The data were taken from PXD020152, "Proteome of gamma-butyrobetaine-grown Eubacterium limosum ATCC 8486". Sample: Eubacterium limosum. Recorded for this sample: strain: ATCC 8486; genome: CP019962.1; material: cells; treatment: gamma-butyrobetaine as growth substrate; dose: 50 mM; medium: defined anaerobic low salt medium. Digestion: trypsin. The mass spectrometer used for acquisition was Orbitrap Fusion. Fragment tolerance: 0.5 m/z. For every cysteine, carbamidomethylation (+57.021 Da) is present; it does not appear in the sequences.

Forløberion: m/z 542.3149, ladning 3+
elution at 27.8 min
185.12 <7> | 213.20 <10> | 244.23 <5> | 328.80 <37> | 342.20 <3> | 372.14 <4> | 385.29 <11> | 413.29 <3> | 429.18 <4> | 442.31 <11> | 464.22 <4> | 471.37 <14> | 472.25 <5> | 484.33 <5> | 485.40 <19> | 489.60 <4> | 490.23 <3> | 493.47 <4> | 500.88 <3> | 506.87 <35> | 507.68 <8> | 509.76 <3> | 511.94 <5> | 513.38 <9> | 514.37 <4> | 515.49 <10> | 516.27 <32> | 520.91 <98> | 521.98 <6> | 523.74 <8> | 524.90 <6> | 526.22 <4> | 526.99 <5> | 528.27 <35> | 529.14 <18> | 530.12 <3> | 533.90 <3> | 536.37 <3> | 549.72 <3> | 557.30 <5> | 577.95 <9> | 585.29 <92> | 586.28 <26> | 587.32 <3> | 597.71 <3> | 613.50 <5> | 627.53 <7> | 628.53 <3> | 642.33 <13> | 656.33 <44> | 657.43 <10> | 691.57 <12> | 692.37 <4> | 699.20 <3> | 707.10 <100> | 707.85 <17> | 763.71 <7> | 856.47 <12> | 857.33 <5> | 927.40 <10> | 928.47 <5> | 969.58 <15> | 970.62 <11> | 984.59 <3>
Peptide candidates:
#1 VLEDAKSLIAGGVQPK (high, 99%)
PTMs: none; Calculated monoisotopic mass: 1623.9196 Da; Precursor mass error: +2.0 ppm; Matched intensity: 66%; Cleavages seen: 7 of 15; Organism: Eubacterium limosum; Neutral mass: 1623.923 Da; Stretches of unproven order: V1-L2, D4-L8, I9-A10, P15-K16
Fragment ions:
185.12 <7> "a2" | 213.20 <10> "b2" | 244.23 <5> "y2" | 328.80 <37> "b6^2 or y7^2" | 342.20 <3> "b3" | 372.14 <4> "unassigned" | 385.29 <11> "y8^2" | 413.29 <3> "unassigned" | 429.18 <4> "unassigned" | 442.31 <11> "unassigned" | 464.22 <4> "unassigned" | 471.37 <14> "y4" | 472.25 <5> "y4 13C" | 484.33 <5> "unassigned" | 485.40 <19> "y10^2 or b9^2" | 489.60 <4> "unassigned" | 490.23 <3> "unassigned" | 493.47 <4> "unassigned" | 500.88 <3> "unassigned" | 506.87 <35> "unassigned" | 507.68 <8> "unassigned" | 509.76 <3> "unassigned" | 511.94 <5> "unassigned" | 513.38 <9> "unassigned" | 514.37 <4> "unassigned" | 515.49 <10> "unassigned" | 516.27 <32> "unassigned" | 520.91 <98> "b10^2" | 521.98 <6> "unassigned" | 523.74 <8> "unassigned" | 524.90 <6> "unassigned" | 526.22 <4> "unassigned" | 526.99 <5> "unassigned" | 528.27 <35> "y5 or b5" | 529.14 <18> "unassigned" | 530.12 <3> "unassigned" | 533.90 <3> "unassigned" | 536.37 <3> "unassigned" | 549.72 <3> "unassigned" | 557.30 <5> "unassigned" | 577.95 <9> "b12^2" | 585.29 <92> "y6" | 586.28 <26> "y6 13C" | 587.32 <3> "unassigned" | 597.71 <3> "unassigned" | 613.50 <5> "unassigned" | 627.53 <7> "b13^2" | 628.53 <3> "unassigned" | 642.33 <13> "y13^2" | 656.33 <44> "y7 or b6" | 657.43 <10> "unassigned" | 691.57 <12> "b14^2" | 692.37 <4> "unassigned" | 699.20 <3> "unassigned" | 707.10 <100> "y14^2" | 707.85 <17> "unassigned" | 763.71 <7> "unassigned" | 856.47 <12> "b8" | 857.33 <5> "b8 13C" | 927.40 <10> "unassigned" | 928.47 <5> "unassigned" | 969.58 <15> "y10 or b9" | 970.62 <11> "unassigned" | 984.59 <3> "unassigned"